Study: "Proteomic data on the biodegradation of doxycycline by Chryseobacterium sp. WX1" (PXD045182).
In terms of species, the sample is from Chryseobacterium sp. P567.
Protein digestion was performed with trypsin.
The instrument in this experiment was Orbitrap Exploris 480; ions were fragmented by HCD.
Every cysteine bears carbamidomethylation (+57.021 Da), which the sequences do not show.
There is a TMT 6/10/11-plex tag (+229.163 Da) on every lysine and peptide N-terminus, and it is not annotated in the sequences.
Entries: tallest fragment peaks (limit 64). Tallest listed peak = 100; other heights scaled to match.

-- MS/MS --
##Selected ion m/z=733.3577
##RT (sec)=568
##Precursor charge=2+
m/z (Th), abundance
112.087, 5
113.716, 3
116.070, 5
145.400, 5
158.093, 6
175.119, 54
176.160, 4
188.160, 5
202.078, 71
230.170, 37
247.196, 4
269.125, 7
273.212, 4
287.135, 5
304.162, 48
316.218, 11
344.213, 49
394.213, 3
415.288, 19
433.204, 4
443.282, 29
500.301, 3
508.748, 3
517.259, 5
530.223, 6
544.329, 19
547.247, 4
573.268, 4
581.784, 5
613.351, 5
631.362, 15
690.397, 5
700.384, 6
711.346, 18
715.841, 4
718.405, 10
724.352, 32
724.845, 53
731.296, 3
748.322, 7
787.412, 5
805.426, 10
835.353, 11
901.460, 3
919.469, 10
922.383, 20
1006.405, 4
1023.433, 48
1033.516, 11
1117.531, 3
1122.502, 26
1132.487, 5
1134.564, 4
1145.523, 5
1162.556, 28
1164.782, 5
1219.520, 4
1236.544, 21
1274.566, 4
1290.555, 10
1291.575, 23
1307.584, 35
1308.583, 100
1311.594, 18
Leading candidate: NVTSSSNNEER - firm, 99%
Formula: C54[13C]4H97N18[15N]O25 | Explained intensity: 61% | Backbone bonds with an ion: 10 of 10 | Protein: Small ribosomal subunit protein bS1 (EU348_08640, A0A411DLT2) | Location: 566-576 | Neutral mass: 1464.701 Da | Order not fixed by the main ion series: none
Marked peaks:
175.119	y1
304.162	y2
433.204	y3
547.247	y4
748.322	y6
835.353	y7
922.383	y8
1023.433	y9
1122.502	y10
344.213	b1
443.282	b2
544.329	b3
631.362	b4
805.426	b6
919.469	b7
1033.516	b8
1162.556	b9
158.093	y1-NH3
287.135	y2-NH3
530.223	y4-NH3
731.296	y6-NH3
1006.405	y9-NH3
613.351	b4-H2O
700.384	b5-H2O
787.412	b6-H2O
901.460	b7-H2O
1145.523	b9-NH3
1274.566	b10-NH3
316.218	a1
415.288	a2
1134.564	a9
724.352	parent-H2O++
724.845	parent-NH3++
112.087	Imm-R-NH3
230.170	cleaved tag